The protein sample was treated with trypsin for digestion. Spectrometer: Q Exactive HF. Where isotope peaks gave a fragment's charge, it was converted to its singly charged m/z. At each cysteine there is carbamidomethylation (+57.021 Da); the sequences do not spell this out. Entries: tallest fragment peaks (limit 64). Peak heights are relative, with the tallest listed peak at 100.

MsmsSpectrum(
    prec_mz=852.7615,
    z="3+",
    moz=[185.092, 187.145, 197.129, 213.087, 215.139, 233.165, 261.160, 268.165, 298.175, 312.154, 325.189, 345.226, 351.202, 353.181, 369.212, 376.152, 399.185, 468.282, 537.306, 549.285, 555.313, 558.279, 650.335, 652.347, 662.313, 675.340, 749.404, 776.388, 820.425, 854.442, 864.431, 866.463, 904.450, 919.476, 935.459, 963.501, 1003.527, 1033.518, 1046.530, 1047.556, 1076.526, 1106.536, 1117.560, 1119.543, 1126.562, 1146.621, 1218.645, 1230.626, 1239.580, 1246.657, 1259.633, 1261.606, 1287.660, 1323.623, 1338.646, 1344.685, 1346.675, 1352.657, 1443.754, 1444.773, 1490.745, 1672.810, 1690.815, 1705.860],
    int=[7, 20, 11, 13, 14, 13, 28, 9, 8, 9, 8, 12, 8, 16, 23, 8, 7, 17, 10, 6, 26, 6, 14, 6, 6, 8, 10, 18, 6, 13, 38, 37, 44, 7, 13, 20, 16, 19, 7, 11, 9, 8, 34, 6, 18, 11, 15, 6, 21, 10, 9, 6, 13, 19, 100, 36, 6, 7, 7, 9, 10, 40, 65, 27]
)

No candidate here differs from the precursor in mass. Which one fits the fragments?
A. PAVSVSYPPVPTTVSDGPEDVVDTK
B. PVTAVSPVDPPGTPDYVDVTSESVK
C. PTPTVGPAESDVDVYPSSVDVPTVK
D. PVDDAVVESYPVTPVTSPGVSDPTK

Chosen: B (PVTAVSPVDPPGTPDYVDVTSESVK). Matched fragment ions of the b and y series: 1 for A, 14 for B, 0 for C and 2 for D.

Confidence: 99%
Explained peaks:
549.285: y5
650.335: y6
749.404: y7
864.431: y8
1126.562: y10
1338.646: y12
1690.815: y16
197.129: b2
298.175: b3
369.212: b4
468.282: b5
555.313: b6
866.463: b9
1218.645: b13
1672.810: y16-H2O
351.202: b4-H2O
537.306: b6-H2O
185.092: internal SP
213.087: internal DP
312.154: internal PVD
353.181: internal PPGT
376.152: internal PDY
399.185: internal SPVD